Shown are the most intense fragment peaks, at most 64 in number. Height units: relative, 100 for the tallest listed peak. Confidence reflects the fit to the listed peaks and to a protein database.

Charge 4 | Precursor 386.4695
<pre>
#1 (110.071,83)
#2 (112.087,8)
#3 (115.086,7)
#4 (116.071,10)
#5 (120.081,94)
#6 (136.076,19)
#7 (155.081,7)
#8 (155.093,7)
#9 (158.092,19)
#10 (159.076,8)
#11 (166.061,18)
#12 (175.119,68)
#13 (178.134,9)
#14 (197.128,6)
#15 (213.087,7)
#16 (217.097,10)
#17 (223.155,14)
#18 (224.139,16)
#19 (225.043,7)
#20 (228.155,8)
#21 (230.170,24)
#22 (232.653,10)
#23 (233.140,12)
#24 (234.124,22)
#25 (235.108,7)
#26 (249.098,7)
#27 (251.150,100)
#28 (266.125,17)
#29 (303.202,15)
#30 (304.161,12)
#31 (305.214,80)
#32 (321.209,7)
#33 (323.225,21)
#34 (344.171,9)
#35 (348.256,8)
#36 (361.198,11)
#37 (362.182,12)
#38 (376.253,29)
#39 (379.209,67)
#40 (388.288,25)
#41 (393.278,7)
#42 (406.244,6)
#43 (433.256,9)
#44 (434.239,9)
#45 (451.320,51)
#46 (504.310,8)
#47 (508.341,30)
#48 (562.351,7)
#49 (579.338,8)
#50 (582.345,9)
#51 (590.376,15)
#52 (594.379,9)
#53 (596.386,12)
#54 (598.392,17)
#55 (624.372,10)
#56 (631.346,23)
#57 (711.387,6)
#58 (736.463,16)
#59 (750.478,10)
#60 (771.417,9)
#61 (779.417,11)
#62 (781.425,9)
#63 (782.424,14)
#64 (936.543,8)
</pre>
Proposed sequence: LHQLDAEK[TMTpro]ER - 99%
Theoretical neutral mass: 1541.8486 Da; Intensity explained: 42%; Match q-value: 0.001; From protein: Tripeptidyl-peptidase 2 (Tpp2, Q64514); Protein positions: 1073-1082; Protein's organism: Mus musculus; Measured neutral mass: 1541.849 Da
Explained peaks:
110.071,imm. H
112.087,imm. R-NH3
158.092,y1-NH3
175.119,y1
223.155,a2
233.140,b2-H2O
251.150,b2
304.161,y2
305.214,cleaved tag
361.198,b3-H2O
362.182,b3-NH3
379.209,b3
433.256,y4²⁺
736.463,y3
936.543,y5

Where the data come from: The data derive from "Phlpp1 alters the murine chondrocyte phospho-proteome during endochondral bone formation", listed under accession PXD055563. The origin of the sample is Mus musculus. Conditions of this sample: material: chondrocytes; extract: total protein (unenriched); fraction: 05. Proteins were cut into peptides with trypsin. These spectra were measured on Orbitrap Fusion Lumos.